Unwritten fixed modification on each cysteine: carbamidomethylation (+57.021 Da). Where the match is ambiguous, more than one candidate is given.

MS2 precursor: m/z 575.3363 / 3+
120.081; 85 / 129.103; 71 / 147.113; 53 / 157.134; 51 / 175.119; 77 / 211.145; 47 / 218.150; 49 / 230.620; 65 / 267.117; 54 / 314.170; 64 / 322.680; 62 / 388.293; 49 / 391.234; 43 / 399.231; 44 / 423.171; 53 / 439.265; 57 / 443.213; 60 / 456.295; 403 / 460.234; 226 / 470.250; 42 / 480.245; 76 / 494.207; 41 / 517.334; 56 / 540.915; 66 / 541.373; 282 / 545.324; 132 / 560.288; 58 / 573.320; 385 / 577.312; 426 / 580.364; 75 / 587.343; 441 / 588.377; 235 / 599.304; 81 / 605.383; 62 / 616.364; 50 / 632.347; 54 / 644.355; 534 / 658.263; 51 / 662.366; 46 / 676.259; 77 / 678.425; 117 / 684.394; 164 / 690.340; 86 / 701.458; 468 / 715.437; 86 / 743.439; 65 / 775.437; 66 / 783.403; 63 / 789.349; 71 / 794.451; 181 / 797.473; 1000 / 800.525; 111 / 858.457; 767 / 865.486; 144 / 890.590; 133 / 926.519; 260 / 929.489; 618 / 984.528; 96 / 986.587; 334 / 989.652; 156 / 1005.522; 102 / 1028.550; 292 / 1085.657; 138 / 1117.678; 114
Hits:
1) M(+15.99)FQAIQVIVHPLALK [fairly confident, 85%]
2) something else [doubtful, 15%]
Modifications: oxidation on M1
Formula: C81H134N20O19S
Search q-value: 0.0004
Protein: Cytoadherence-linked asexual protein (BN1205_013470, B6KQU6)
Organism: Toxoplasma gondii
Order not fixed by the main ion series: M1-Q3, I5-Q6, I8-V9, P11-L14
Explained peaks:
Imm-F 120.081
y1-H2O+ 129.103
y1+ 147.113
a2+ 267.117
b3+ 423.171
b4+ 494.207
y5+ 541.373
y6+ 678.425
y8+ 890.590
b8-H2O+ 929.489
y9+ 989.652
b9-H2O+ 1028.550
Apparently also in the isolation window: LKEAELLEPLMPAIR (3+, m/z 575.00): y1+ 175.119, y4+ 456.295, b6+ 684.394, b7+ 797.473, b8+ 926.519

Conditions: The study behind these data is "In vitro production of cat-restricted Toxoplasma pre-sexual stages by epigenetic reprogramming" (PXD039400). Species listed for the study: Homo sapiens and Toxoplasma gondii RH. Sample conditions: strain: RH AP2XII-1 mAID / AP2XI-2 mAID; material: infected human foreskin fibroblast cells; genotype: AP2XII-1 and AP2XI-2 conditional double knockdown (auxin-inducible degron); treatment: indole-3-acetic acid (AP2 depletion); time: 48 h; medium: DMEM with 10% fetal bovine serum. Digestion was done with trypsin. The data come from Q Exactive HF.